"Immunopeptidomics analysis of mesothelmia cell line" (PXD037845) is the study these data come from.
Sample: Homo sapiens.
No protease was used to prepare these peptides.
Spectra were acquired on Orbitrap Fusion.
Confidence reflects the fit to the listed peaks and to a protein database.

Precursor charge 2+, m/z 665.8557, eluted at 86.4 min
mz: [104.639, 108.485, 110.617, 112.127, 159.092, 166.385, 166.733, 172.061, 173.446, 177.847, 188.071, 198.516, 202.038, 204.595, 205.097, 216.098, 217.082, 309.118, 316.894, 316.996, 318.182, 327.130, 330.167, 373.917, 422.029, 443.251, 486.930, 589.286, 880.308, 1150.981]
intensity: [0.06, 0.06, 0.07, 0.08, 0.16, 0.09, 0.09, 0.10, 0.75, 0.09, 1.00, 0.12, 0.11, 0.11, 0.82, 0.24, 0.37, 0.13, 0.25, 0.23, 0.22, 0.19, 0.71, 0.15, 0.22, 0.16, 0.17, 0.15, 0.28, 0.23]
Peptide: SELIQQSQVLW
Conf.: high
Mods: none | Calculated mass: 1329.6929 Da | Error: +3.0 ppm | Matched intensity: 33% | From protein: E3 ubiquitin-protein ligase TRIM68 (TRIM68, Q6AZZ1) | Location: 232-242 | Organism: Homo sapiens | Neutral mass: 1329.697 Da | Order not fixed by the main ion series: S1-E2, Q5-V9
Explained peaks:
159.09	imm(W)
205.10	y1+
217.08	b2+
318.18	y2+
330.17	b3+
443.25	b4+